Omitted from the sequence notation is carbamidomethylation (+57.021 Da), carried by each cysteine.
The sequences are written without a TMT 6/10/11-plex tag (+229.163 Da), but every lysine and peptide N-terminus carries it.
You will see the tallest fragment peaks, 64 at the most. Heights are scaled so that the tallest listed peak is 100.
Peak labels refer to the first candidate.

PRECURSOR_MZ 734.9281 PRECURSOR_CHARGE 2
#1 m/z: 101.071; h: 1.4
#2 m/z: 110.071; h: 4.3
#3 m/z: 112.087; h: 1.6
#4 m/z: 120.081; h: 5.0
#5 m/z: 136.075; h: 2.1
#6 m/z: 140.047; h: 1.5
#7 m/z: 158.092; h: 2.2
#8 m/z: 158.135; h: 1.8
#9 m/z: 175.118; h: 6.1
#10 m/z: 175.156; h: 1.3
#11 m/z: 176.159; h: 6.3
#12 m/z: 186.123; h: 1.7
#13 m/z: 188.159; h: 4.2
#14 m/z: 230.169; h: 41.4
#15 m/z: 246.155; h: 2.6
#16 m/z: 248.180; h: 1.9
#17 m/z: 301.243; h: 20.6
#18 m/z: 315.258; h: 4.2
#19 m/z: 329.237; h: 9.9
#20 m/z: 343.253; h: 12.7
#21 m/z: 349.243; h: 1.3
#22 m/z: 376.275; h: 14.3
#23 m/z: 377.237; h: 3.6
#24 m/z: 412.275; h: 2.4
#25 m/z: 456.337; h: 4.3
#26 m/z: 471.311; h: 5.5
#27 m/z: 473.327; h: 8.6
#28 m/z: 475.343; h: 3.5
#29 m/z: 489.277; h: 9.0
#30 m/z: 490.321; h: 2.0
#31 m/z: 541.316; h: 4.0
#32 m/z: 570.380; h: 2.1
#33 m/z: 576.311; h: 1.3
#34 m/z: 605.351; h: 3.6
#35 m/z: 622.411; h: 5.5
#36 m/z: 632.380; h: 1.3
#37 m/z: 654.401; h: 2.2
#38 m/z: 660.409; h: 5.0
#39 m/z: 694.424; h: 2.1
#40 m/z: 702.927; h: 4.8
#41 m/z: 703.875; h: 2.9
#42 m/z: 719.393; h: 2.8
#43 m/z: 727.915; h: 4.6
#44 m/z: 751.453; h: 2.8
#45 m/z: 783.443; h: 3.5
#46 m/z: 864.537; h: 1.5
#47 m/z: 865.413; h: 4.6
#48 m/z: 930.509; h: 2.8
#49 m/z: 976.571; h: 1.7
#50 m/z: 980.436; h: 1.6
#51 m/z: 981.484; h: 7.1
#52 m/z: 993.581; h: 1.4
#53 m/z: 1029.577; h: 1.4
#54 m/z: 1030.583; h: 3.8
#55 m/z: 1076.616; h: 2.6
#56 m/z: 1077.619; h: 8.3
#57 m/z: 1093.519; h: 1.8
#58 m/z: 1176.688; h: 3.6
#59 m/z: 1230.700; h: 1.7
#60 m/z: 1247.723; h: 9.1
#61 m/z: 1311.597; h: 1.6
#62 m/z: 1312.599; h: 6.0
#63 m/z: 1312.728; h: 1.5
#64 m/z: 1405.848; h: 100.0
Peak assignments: 120.081 is imm F | 230.169 is cleaved tag | 301.243 is a1 | 329.237 is b1 | 376.275 is y1 | 412.275 is b2-CH4SO | 475.343 is y2 | 541.316 is b3-CH4SO | 622.411 is y3 | 654.401 is b4-CH4SO | 702.927 is precursor-CH4SO 2+ | 751.453 is y4 | 783.443 is b5-CH4SO | 864.537 is y5 | 930.509 is b6-CH4SO | 993.581 is y6 | 1029.577 is b7-CH4SO | 1076.616 is y7-CH4SO
Proposed sequence: VM[Oxidation]ELEFVK - 0.99
Molecular formula: C62[13C]8H115N11[15N]2O18S
Theoretical neutral mass: 1467.8413 Da
Bonds covered: 7 of 7
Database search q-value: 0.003
From protein: Phosphatase PP2A regulatory subunit A/Splicing factor 3B subunit 1-like HEAT repeat domain-containing protein (NEMVEDRAFT_v1g237453, A7SRI7)
Organism: Nematostella vectensis
Neutral mass: 1467.842 Da
Stretches of unproven order: none

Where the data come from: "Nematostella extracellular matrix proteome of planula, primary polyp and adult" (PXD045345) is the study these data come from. The sample is from Nematostella vectensis. Conditions of this sample: material: decellularized mesoglea (extracellular matrix). Digestion of the proteins employed trypsin. Data were collected on Q Exactive.